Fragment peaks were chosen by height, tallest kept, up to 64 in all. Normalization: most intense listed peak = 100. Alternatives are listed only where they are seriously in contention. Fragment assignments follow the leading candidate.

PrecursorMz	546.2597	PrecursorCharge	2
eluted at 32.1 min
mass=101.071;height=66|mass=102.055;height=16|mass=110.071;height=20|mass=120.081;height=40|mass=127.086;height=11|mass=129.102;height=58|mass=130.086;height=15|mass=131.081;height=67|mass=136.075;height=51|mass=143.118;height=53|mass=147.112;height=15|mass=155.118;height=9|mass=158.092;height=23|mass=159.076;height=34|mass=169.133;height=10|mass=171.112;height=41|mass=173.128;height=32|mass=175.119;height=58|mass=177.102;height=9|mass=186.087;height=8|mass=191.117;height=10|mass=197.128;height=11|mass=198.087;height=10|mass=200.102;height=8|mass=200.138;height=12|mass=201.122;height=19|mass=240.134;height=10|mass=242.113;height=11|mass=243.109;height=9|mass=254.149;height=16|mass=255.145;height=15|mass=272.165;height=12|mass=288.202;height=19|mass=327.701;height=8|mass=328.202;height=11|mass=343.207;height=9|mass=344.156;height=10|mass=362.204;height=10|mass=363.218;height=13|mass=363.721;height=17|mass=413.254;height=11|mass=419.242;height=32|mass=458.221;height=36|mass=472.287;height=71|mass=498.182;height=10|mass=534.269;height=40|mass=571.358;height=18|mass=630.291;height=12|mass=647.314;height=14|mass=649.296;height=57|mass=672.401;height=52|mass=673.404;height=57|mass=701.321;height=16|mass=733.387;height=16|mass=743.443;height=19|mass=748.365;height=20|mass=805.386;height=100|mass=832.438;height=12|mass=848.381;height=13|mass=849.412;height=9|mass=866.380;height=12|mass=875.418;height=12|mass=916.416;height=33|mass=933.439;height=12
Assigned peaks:
mz,ion
175.119,y1
288.202,y2
419.242,y3
534.269,y4
649.296,y5
748.365,y6
805.386,y7
933.439,y8
159.076,b2
344.156,b4
158.092,y1-NH3
916.416,y8-NH3
458.221,y8-H2O 2+
131.081,a2
101.071,Imm-Q
Leading candidate: SAQGVDDMIR
Chance of being right: 99%
Modified residues: none
Chemical formula: C43H74N14O17S
Monoisotopic mass: 1090.5077 Da
Cleavages seen: 8 of 9
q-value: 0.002
Protein match: Unconventional myosin-VIIb (Myo7b, Q99MZ6)
Taxon: Mus musculus
Neutral mass: 1090.505 Da
Order not shown by the fragments: S1-A2

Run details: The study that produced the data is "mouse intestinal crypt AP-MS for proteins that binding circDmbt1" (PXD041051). Sample origin: Mus musculus. Recorded for this sample: material: intestinal crypt protein extract; treatment: circDmbt1 RNA probe pull-down; extract: biotin RNA probe pull-down eluate. Proteins were cut into peptides with trypsin. Instrument used: Q Exactive. Fragmentation used: HCD.